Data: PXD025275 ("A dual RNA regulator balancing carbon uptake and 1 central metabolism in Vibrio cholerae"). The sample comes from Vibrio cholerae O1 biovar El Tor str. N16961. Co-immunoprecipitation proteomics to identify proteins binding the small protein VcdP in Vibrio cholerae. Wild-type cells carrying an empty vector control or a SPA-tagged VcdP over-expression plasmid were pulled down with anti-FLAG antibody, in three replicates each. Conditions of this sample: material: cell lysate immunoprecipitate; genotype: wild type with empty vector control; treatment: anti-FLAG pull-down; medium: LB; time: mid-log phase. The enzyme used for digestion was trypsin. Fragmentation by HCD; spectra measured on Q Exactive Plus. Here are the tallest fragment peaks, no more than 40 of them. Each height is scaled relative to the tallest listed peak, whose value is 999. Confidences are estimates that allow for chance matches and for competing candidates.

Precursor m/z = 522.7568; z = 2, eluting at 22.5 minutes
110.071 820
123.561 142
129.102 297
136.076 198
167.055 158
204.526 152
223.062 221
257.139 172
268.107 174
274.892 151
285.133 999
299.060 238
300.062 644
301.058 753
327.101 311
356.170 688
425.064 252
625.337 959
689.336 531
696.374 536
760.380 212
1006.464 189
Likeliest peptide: FHAPGGM(ox)GVR, 60%
Precursor neutral mass: 1043.499 Da
Fragment matches:
110.071 immonium H
257.139 a2+
285.133 b2+
356.170 b3+
689.336 y7+
696.374 y8-CH4SO+
760.380 y8+